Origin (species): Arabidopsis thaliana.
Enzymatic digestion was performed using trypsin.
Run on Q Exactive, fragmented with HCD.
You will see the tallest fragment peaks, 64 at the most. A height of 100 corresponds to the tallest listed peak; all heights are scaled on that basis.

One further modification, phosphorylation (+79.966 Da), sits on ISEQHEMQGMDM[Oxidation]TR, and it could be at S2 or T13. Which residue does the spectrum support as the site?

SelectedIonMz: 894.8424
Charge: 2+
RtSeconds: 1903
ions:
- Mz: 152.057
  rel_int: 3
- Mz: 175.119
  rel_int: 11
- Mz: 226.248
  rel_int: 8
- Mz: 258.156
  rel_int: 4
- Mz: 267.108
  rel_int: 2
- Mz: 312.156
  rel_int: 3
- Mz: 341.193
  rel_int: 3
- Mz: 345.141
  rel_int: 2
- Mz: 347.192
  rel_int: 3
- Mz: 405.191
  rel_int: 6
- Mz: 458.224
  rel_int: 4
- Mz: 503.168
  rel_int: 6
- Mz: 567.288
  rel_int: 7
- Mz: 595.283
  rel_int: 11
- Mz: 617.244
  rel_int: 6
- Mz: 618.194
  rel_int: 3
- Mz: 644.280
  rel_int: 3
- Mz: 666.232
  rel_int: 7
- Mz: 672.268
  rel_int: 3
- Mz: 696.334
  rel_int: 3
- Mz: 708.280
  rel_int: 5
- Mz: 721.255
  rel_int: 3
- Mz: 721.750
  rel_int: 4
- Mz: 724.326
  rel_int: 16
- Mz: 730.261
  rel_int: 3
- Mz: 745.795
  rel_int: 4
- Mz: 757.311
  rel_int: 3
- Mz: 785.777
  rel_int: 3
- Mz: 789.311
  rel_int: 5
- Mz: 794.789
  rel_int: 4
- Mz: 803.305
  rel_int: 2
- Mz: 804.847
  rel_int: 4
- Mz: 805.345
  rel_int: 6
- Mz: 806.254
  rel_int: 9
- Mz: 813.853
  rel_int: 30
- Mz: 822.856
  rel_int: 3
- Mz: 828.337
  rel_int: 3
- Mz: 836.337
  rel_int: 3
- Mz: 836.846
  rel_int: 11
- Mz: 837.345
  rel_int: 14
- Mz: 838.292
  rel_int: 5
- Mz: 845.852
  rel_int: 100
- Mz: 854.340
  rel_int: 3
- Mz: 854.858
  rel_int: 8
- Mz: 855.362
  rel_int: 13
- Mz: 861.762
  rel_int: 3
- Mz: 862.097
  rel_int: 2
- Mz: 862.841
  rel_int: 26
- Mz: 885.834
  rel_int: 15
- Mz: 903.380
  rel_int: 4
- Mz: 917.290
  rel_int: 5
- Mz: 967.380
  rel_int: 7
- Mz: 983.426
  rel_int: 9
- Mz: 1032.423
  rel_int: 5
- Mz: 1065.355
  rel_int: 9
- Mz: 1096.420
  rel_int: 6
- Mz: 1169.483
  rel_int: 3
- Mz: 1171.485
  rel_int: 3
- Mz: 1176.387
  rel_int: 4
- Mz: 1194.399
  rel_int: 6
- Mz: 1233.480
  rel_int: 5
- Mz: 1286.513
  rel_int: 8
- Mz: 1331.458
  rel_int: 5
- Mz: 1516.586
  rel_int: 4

The peptide is ISEQHEMQGMDM[Oxidation]T[Phospho]R, with the modification on T13. ion(s): b5 at 595.283, b6 at 724.326 and b7 at 855.362 | fits: T13 | does not fit: S2.

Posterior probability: 99%
Matched peaks: 175.119 -> y1, 258.156 -> y2-H3PO4, 267.108 -> internal HE, 312.156 -> b3-H2O, 345.141 -> internal SEQ, 405.191 -> y3-H3PO4, 458.224 -> b4, 503.168 -> y3, 567.288 -> a5, 595.283 -> b5, 617.244 -> y10-H3PO4²⁺, 618.194 -> y4, 666.232 -> y10²⁺, 696.334 -> a6, 708.280 -> y6-H3PO4, 721.255 -> y11-H2O²⁺, 721.750 -> y11-NH3²⁺, 724.326 -> b6, 730.261 -> y11²⁺, 745.795 -> y12-H3PO4²⁺, 785.777 -> y12-H2O²⁺, 789.311 -> y13-H3PO4²⁺, 794.789 -> y12²⁺, 806.254 -> y6, 836.337 -> y7-H3PO4, 838.292 -> y13²⁺, 845.852 -> p-H3PO4²⁺, 855.362 -> b7, 862.841 -> p-CH4SO²⁺, 885.834 -> p-H2O²⁺, 917.290 -> y7-NH3, 967.380 -> y8-H3PO4, 983.426 -> b8, 1065.355 -> y8, 1096.420 -> y9-H3PO4, 1171.485 -> b10, 1176.387 -> y9-H2O, 1194.399 -> y9, 1233.480 -> y10-H3PO4, 1286.513 -> b11, 1331.458 -> y10, 1516.586 -> b13-H3PO4